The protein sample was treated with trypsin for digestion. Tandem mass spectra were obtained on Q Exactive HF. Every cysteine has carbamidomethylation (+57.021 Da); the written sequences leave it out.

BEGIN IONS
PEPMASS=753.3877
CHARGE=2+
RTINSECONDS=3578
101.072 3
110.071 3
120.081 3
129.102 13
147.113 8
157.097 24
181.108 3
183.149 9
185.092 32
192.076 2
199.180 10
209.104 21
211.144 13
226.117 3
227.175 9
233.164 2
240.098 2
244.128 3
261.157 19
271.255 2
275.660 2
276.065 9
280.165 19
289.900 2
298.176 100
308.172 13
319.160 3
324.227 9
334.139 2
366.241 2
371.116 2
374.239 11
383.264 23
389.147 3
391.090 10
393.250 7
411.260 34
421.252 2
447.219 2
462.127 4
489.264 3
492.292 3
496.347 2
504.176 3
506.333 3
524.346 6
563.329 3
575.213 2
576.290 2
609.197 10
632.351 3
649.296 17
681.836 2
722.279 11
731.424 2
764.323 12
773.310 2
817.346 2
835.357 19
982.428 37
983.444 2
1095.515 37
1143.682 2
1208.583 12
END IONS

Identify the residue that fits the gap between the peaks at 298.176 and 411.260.
Between the peaks lies a gap of 113.084, matching leucine or isoleucine (L/I), for which the residue mass is 113.084.

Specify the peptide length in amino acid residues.
It contains 13 residues.

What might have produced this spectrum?
SPLIIFADCDLNK, 0.99

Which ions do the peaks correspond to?
y1 +K = 147.113 | y2 +N = 261.157 | y3 +L = 374.239 | y4 +D = 489.264 | y5 +C = 649.296 | y6 +D = 764.323 | y7 +A = 835.357 | y8 +F = 982.428 | y9 +I = 1095.515 | b2 +SP = 185.092 | b3 +L = 298.176 | b4 +I = 411.260 | b5 +I = 524.346 | y1-H2O = 129.102 | y2-NH3 = 244.128 | y7-H2O = 817.346 | b3-H2O = 280.165 | b4-H2O = 393.250 | b5-H2O = 506.333 | a2 = 157.097 | a4 = 383.264 | a5 = 496.347 | int(PL-CO) = 183.149 | int(LI-CO) = 199.180 | int(PL) = 211.144 | int(LI) = 227.175 | int(DC) = 276.065 | int(PLI) = 324.227 | int(FAD) = 334.139 | int(CDL) = 389.147 | int(DCD) = 391.090 | int(ADCD) = 462.127 | int(DCDL) = 504.176 | imm. F = 120.081
Likely interfering peptide: AHVLAASVEQATENFLEKGDK (3+, m/z 753.05): b2 = 209.104 | b3 = 308.172 | y3 = 319.160 | b4 = 421.252 | b5 = 492.292 | b6 = 563.329